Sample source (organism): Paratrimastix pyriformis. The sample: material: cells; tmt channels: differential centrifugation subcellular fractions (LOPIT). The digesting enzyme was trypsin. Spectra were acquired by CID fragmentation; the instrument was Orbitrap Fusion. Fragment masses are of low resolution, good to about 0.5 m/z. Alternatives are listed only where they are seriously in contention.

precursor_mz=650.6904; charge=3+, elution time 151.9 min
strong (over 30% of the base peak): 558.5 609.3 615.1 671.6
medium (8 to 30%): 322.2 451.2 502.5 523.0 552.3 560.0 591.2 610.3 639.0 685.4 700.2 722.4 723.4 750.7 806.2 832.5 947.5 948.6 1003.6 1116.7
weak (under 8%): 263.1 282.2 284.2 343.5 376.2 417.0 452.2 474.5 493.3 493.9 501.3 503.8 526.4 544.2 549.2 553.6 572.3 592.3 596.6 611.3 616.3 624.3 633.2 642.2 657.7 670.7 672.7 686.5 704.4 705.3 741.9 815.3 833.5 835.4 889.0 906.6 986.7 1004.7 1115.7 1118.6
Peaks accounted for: 322.2 [y2 +FR]; 451.2 [y3 +E]; 552.3 [y4 +T]; 609.3 [y5 +G]; 722.4 [y6 +L]; 835.4 [y7 +L]; 906.6 [y8 +A]; 1003.6 [y9 +P]; 502.5 [y9²⁺]; 1118.6 [y10 +D]; 560.0 [y10²⁺]; 501.3 [b3 +[+229.1629]-AAE]; 572.3 [b4 +A]; 685.4 [b5 +L]; 832.5 [b6 +F]; 947.5 [b7 +D]; 523.0 [b8²⁺ +P]; 1115.7 [b9 +A]; 558.5 [b9²⁺]; 615.1 [b10²⁺ +L]; 671.6 [b11²⁺ +L]; 700.2 [b12²⁺ +G]; 750.7 [b13²⁺ +T]; 591.2 [y5-H2O]; 704.4 [y6-H2O]; 806.2 [b14-H2O²⁺]; 452.2 [y3 M+1]; 610.3 [y5 M+1]; 686.5 [b5 M+1]; 723.4 [y6 M+1]; 833.5 [b6 M+1]; 948.6 [b7 M+1]; 1004.7 [y9 M+1]
ID: [+229.1629]-AAEALFDPALLGTEFR
Est. probability: 0.99
Mods: a TMT 6/10/11-plex tag on the N-terminus | Elemental formula: C87[13C]4H141N20[15N]O26 | Monoisotopic mass: 1949.0461 Da | Intensity explained: 84% | Taxon: Paratrimastix pyriformis | Order not fixed by the main ion series: A1-E3, F15-R16